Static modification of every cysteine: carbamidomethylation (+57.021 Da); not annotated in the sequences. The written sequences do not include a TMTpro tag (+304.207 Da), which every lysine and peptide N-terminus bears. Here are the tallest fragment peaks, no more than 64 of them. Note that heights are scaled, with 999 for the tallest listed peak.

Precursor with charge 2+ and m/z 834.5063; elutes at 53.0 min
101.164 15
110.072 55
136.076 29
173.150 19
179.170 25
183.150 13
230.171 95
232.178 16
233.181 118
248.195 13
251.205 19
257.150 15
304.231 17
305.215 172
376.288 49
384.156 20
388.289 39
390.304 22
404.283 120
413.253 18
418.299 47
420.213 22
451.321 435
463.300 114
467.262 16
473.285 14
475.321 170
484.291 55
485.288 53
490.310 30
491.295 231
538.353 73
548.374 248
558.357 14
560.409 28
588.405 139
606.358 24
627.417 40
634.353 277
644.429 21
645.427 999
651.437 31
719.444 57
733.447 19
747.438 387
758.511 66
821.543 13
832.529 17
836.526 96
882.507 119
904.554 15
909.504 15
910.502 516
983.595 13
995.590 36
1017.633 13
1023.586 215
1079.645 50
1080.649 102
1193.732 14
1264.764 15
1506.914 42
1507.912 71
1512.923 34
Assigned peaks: 451.32 -> y1; 548.37 -> y2; 645.43 -> y3; 758.51 -> y4; 491.30 -> b1; 634.35 -> b2; 747.44 -> b3; 910.50 -> b4; 1023.59 -> b5; 627.42 -> y3-H2O; 904.55 -> y5-NH3; 1017.63 -> y6-NH3; 463.30 -> a1; 606.36 -> a2; 719.44 -> a3; 882.51 -> a4; 995.59 -> a5; 257.15 -> internal E(me)L; 420.21 -> internal E(me)LY; 136.08 -> imm(Y); 305.22 -> whole tag
Interpretation: WE(me)LYIPPK - strong
Error: +2.2 ppm | Share of listed intensity explained: 68% | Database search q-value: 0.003 | Protein match: 1,4-alpha-glucan-branching enzyme (GBE1, Q04446) | Location: 122-129 | Organism: Homo sapiens | Precursor neutral mass: 1666.998 Da

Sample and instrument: Derived from Homo sapiens. Sample details: material: cells; health: childhood B cell precursor acute lymphoblastic leukemia; extract: soluble protein after heat treatment; fraction: 56. The enzyme used for digestion was trypsin. Acquisition details: instrument Q Exactive HF, fragmentation HCD.